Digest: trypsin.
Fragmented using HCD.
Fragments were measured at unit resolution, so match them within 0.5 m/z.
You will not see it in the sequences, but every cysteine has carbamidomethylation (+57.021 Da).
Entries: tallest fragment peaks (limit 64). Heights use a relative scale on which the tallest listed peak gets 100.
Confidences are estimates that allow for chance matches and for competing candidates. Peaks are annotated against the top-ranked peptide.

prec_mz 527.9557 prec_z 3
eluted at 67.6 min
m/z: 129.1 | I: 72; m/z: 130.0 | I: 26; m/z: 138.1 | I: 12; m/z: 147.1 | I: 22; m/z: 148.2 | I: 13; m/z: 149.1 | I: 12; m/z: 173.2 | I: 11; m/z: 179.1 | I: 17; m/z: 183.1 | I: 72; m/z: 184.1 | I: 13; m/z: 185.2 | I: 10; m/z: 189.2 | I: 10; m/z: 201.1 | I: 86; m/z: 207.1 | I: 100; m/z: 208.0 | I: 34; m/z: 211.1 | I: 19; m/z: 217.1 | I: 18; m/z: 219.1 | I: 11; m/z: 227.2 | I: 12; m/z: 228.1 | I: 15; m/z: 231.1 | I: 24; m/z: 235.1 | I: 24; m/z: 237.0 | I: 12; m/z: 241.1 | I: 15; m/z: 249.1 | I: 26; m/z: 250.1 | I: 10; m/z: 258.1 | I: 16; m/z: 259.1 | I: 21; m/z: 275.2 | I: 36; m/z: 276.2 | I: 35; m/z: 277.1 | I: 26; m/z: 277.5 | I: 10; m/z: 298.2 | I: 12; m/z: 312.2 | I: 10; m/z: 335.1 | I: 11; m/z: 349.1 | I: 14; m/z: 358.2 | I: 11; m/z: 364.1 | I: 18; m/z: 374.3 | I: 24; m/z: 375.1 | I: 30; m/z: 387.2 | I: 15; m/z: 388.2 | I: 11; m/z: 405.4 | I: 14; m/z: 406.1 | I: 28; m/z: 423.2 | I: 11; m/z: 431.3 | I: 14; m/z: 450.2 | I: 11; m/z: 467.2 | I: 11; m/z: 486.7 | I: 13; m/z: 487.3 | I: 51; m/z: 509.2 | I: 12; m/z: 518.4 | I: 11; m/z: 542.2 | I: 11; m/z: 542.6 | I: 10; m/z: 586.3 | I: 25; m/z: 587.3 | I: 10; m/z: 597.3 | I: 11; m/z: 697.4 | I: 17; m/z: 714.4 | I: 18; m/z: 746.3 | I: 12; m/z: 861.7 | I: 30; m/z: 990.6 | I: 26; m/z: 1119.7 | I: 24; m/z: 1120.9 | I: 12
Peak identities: 201.1 a2+, 129.1 y1-H2O+, 487.3 y4+, 275.2 y2+, 861.7 y7+, 990.6 y8+, 586.3 y5+, 1119.7 y9+, 374.3 y3+, 147.1 y1+, 211.1 b2-H2O+, 714.4 y6+, 697.4 y6-NH3+, 431.3 y7++, 298.2 b3-H2O+, 138.1 y2++, 358.2 y6++, 587.3 y5+ isotope
Best hit: EVSFEEFQVLVKK - 99%
Modifications: none | Monoisotopic mass: 1580.8450 Da | Backbone bonds with an ion: 9 of 12 | Precursor neutral mass: 1580.845 Da | Specificity: one end was not made by the enzyme